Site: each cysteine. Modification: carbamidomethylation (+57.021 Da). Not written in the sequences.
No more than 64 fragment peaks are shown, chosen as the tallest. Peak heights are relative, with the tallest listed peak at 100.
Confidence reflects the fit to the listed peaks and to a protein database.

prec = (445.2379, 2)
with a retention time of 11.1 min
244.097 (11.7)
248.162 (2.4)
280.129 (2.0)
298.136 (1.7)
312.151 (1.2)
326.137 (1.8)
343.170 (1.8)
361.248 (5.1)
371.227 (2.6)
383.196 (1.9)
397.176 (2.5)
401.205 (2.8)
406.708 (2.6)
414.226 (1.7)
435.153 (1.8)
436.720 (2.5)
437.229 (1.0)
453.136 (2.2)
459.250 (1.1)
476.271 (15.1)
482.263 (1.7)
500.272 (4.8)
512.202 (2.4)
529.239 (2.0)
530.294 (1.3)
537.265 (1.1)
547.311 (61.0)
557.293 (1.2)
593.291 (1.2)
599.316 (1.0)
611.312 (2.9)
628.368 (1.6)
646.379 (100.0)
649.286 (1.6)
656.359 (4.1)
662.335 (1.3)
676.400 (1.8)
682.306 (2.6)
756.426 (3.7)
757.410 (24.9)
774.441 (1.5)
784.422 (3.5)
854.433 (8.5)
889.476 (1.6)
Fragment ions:
248.162 → y2
361.248 → y3
476.271 → y4
547.311 → y5
646.379 → y6
774.441 → y7
244.097 → b2
343.170 → b3
529.239 → b5
459.250 → y4-NH3
530.294 → y5-NH3
628.368 → y6-H2O
756.426 → y7-H2O
757.410 → y7-NH3
326.137 → b3-NH3
397.176 → b4-NH3
512.202 → b5-NH3
436.720 → parent-NH3++
401.205 → internal ADIT
Best candidate: DQVADITK
Probability correct: 99%
Molecular formula: C37H64N10O15; Precursor error: +6.7 ppm; Residues the ladder does not order: T7-K8

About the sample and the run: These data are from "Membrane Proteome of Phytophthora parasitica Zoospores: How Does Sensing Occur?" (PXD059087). Sample: Phytophthora nicotianae. Sample conditions: material: zoospore flagella membrane fraction; time: zoospore stage; medium: V8 liquid medium, then 2% water agar for 7 days, zoospores released in water; extract: membrane-enriched (Mem-PER), SDS-PAGE gel band in-gel tryptic digest. Proteolysis: trypsin. Spectrometer: timsTOF Pro.